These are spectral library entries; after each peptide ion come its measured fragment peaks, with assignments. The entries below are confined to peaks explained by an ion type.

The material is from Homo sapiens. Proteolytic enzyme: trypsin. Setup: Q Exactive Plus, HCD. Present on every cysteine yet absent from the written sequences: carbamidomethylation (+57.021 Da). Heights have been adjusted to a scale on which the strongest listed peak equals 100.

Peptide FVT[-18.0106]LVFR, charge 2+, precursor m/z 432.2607
716.444 [40] <y6>
699.417 [1] <y6-NH3>
617.376 [5] <y5>
542.333 [1] <b5>
534.339 [11] <y4>
421.255 [34] <y3>
404.229 [2] <y3-NH3>
395.265 [2] <internal VT[-18.0106]LV>
358.726 [11] <y6++>
322.187 [15] <y2>
305.160 [10] <y2-NH3>
296.196 [4] <internal VT[-18.0106]L>
247.144 [4] <b2>
219.149 [7] <a2>
197.128 [12] <internal T[-18.0106]L>
175.119 [18] <y1>
169.133 [4] <internal T[-18.0106]L-CO>
158.092 [4] <y1-NH3>
120.081 [100] <immonium F>
112.087 [1] <immonium R-NH3>
ID confidence: 90%